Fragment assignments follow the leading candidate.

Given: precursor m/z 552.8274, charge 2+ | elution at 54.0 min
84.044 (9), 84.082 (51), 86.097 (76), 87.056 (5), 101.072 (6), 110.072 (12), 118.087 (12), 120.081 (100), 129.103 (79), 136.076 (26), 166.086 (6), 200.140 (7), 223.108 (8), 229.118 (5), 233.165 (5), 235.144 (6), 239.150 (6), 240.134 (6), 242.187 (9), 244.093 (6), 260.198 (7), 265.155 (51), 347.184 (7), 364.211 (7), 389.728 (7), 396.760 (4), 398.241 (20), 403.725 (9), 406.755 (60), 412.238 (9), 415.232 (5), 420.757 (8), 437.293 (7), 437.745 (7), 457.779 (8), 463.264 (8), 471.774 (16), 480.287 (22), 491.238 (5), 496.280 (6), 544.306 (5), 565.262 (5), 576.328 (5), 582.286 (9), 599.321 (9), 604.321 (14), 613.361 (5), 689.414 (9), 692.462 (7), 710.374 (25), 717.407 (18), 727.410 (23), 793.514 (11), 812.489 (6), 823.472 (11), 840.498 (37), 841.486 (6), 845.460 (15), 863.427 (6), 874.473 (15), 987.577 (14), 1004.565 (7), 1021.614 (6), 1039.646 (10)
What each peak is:
120.081 → F immonium
86.097 → L/I immonium
265.155 → y2
84.082 → K-17 immonium
840.498 → b7
710.374 → b6-17
727.410 → b6
845.460 → y7-18
987.577 → b8
118.087 → y1
823.472 → b7-17
412.238 → b7-17^2
242.187 → b2
84.044 → Q-17 immonium
420.757 → b7^2
364.211 → b6^2
101.072 → Q immonium
244.093 → int(DQ)
87.056 → N immonium
613.361 → b5
544.306 → prec-17^2
Matches:
1. KLKDQNIFV, 0.99
Calculated mass: 1103.6339 Da | Cleavages seen: 5 of 8 | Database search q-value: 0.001 | Precursor neutral mass: 1103.640 Da

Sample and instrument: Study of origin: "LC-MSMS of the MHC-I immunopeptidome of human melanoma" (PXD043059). organism=Homo sapiens. Sample conditions: extract: MHC class I immunoprecipitated peptides. Measurement was carried out with no protease digestion. Spectrometer: orbitrap.